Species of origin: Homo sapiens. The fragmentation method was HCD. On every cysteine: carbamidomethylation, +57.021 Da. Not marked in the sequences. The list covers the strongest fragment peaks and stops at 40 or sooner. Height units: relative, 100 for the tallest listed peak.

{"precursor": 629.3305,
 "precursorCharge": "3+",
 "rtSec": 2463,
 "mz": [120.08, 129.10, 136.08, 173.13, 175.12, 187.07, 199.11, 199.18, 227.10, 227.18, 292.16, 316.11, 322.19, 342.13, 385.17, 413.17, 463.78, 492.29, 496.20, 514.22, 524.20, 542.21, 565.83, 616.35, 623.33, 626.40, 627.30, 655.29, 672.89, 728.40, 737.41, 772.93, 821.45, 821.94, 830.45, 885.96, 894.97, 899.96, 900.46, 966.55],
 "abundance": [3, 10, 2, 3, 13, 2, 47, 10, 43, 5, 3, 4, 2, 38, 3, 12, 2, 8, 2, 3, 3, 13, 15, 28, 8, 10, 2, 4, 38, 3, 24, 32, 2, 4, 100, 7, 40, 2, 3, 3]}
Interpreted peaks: 175.12 -> y1, 626.40 -> y5, 463.78 -> y8^2, 492.29 -> y9^2, 565.83 -> y10^2, 616.35 -> y11^2, 672.89 -> y12^2, 737.41 -> y13^2, 772.93 -> y14^2, 830.45 -> y15^2, 894.97 -> y16^2, 227.10 -> b2, 342.13 -> b3, 413.17 -> b4, 542.21 -> b5, 655.29 -> b6, 966.55 -> y9-17, 728.40 -> y13-18^2, 821.45 -> y15-18^2, 821.94 -> y15-17^2, 885.96 -> y16-18^2, 524.20 -> b5-18, 199.11 -> a2, 385.17 -> a4, 514.22 -> a5, 627.30 -> a6, 623.33 -> parent-18^3, 187.07 -> int DA, 199.18 -> int LL-28, 227.18 -> int LL, 316.11 -> int EDA, 120.08 -> imm(F)
Best match: PEDAELTFGSGRPQLLR
How sure: confident
Other candidates: n/a
Formula: C82H132N24O27
Theoretical neutral mass: 1884.9694 Da
Explained intensity: 95%
Bonds covered: 11 of 16
Precursor neutral mass: 1884.970 Da
Order not shown by the fragments: S10-R12, P13-L16